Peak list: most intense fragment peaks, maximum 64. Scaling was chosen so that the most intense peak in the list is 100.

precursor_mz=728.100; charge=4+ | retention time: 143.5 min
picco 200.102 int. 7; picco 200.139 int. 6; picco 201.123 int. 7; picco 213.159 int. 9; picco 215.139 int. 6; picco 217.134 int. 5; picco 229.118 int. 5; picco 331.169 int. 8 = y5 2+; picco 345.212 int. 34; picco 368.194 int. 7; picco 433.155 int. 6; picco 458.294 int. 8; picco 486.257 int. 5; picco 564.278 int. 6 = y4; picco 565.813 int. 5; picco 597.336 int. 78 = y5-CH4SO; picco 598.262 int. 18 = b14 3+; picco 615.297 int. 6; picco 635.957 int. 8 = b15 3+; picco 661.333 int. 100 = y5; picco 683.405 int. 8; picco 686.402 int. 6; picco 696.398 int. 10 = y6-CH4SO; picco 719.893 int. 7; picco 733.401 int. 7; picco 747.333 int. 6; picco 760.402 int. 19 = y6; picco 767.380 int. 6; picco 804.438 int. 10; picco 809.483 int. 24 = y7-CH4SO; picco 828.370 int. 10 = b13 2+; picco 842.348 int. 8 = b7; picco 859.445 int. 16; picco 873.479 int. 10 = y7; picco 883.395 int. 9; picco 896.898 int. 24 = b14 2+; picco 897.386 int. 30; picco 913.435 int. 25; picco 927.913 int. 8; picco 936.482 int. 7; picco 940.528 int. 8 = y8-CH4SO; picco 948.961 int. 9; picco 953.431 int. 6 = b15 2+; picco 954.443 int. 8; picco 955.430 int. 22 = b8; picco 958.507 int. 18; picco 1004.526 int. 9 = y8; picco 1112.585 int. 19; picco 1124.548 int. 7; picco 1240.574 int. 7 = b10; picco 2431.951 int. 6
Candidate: TM[+15.9949]NHNDLIWVHDYHLMLVPEM[+15.9949]LR
Assignment confidence: high
Modifications: oxidation on M2 and oxidation on M21
Molecular formula: C129H197N35O36S3
Monoisotopic mass: 2908.3823 Da
Matched intensity: 53%
Observed mass: 2908.371 Da

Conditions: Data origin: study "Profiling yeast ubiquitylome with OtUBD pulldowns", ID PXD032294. Species: Saccharomyces cerevisiae. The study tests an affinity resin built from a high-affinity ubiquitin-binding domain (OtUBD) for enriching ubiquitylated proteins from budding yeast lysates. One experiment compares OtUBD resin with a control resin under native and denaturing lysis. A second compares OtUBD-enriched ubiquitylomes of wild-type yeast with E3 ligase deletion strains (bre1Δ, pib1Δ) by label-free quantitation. Sample details: material: whole cell lysate, affinity pulldown eluate; medium: YPD; time: mid-exponential phase. For digestion, trypsin was used. Mass spectrometer used: Q Exactive.